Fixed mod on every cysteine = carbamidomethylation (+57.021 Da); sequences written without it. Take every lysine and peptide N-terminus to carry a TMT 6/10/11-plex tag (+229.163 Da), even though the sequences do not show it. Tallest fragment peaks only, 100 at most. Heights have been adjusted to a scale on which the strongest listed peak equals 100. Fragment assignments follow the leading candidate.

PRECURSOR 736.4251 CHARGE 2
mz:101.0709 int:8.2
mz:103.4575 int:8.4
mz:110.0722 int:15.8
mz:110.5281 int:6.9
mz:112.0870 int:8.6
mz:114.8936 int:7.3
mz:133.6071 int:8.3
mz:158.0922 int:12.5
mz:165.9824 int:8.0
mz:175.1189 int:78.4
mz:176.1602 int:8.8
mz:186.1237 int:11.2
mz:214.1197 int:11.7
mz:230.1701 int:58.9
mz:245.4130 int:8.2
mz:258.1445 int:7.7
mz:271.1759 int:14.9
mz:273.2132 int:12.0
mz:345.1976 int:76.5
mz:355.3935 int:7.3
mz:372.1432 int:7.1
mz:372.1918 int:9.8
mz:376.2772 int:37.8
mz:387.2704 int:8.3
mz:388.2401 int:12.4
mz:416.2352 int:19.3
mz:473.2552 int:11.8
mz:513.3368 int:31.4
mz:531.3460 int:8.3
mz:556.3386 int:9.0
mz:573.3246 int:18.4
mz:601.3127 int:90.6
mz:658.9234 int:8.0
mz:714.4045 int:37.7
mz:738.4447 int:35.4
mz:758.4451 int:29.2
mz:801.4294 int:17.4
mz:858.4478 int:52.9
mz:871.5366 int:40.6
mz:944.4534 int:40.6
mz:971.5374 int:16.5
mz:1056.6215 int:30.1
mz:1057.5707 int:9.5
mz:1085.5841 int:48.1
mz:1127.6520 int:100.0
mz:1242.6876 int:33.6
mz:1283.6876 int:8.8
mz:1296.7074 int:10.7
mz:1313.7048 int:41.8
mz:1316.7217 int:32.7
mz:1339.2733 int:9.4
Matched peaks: imm Q at 101.07, imm R-NH3 at 112.09, y1-NH3 at 158.09, y1 at 175.12, int(NV-CO) at 186.12, int(NV) at 214.12, intact tag at 230.17, int(ISG) at 258.14, y2-NH3 at 271.18, b1 at 345.20, y3 at 387.27, a2 at 388.24, b2 at 416.24, b3 at 473.26, b4 at 601.31, b5 at 714.40, y7 at 758.45, b6 at 801.43, b7 at 858.45, y8 at 871.54, b8 at 971.54, y10 at 1056.62, b9 at 1085.58, y11 at 1127.65
Candidate: DAGQISGLNVLR
Probability correct: 0.99
Calculated mass: 1470.8357 Da; Matched intensity: 64%; Bond coverage: 10 of 11; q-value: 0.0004; Order not shown by the fragments: V10-L11

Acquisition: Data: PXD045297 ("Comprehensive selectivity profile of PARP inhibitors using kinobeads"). The material is from Homo sapiens. Digestion was done with trypsin.